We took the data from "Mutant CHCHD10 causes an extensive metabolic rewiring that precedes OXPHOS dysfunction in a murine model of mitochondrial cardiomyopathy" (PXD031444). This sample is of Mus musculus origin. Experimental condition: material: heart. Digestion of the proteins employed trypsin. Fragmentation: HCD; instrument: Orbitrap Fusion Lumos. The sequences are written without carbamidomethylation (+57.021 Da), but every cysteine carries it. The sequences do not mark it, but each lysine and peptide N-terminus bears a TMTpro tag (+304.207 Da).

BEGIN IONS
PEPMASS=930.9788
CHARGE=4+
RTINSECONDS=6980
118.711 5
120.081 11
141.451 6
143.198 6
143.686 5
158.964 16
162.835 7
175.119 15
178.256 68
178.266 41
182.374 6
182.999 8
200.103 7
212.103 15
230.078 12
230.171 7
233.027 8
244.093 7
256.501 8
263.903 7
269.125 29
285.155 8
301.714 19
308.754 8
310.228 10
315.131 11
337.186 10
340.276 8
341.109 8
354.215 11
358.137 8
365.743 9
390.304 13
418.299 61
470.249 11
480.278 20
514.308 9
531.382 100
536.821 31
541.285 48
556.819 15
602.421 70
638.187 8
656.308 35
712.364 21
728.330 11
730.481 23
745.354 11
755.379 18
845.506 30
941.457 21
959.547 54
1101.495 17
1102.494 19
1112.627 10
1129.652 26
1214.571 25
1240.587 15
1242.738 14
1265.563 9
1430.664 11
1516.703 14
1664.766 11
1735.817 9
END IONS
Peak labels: 175.12 -> y1 +R | 470.25 -> y4 +GTH | 541.29 -> y5 +A | 656.31 -> y6 +D | 755.38 -> y7 +V | 941.46 -> y8 +W | 1101.50 -> y9 +C | 1214.57 -> y10 +L | 1516.70 -> y13 +SSQ | 418.30 -> b1 +I | 531.38 -> b2 +L | 602.42 -> b3 +A | 730.48 -> b4 +Q | 845.51 -> b5 +D | 959.55 -> b6 +N | 1129.65 -> b8 +LG | 1242.74 -> b9 +L | 1112.63 -> b8-NH3 | 390.30 -> a1 | 200.10 -> int(AQ) | 212.10 -> int(PN) | 230.08 -> int(DN) | 244.09 -> int(QD) | 269.13 -> int(PNG) | 285.16 -> int(NLG) | 315.13 -> int(AQD) | 358.14 -> int(QDN) | 120.08 -> F immonium | 1102.49 -> y9 13C
Match: ILAQDNLGLPNGLTFDAFSSQLCWVDAGTHR
Confidence in the match: confident, 99%
Mods: only the fixed ones
Calculated mass: 3719.8691 Da
Precursor mass error: +4.6 ppm
Precursor neutral mass: 3719.886 Da
Order not fixed by the main ion series: L7-G8, P10-F18, S19-Q21, G28-H30